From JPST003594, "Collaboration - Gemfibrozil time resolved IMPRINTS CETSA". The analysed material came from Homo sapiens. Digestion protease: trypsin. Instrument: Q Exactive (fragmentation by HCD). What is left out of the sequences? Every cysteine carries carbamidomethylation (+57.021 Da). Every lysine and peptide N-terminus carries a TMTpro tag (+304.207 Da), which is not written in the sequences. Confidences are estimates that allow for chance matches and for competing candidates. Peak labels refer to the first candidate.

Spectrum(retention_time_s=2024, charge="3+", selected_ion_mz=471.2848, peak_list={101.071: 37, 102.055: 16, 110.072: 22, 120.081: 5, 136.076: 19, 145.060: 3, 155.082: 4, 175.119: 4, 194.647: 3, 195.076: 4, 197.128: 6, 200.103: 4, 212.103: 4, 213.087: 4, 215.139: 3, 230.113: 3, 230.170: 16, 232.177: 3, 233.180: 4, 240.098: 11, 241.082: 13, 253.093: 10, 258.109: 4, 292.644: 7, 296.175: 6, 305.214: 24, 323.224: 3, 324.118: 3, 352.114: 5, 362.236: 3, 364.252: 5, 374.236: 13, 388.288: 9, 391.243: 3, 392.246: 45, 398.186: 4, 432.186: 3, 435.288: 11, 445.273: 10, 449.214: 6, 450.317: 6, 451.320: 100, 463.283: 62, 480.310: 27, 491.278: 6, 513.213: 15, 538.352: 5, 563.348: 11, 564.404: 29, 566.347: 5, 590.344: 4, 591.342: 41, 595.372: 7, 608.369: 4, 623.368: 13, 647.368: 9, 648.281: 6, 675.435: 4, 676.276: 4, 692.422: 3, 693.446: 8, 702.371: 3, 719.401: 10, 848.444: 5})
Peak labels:
  451.32 y1 +K
  564.40 y2 +L
  693.45 y3 +E
  392.25 b1 +S
  463.28 b2 +A
  591.34 b3 +Q
  719.40 b4 +Q
  848.44 b5 +E
  675.44 y3-H2O
  445.27 b2-H2O
  702.37 b4-NH3
  364.25 a1
  435.29 a2
  563.35 a3
  200.10 int AQ
  230.11 int QE-CO
  240.10 int QE-H2O
  258.11 int QE
  101.07 imm Q
  102.06 imm E
  305.21 whole tag
Suggested sequence: SAQQELK
Match probability: 99%
Modified residues: only the fixed ones; Formula: C49[13C]14H108N12[15N]4O19; Error: -0.1 ppm; Matched intensity: 59%; Cleavages seen: 6 of 6; From protein: Small vasohibin-binding protein (SVBP, Q8N300); Protein positions: 26-32; Precursor neutral mass: 1410.833 Da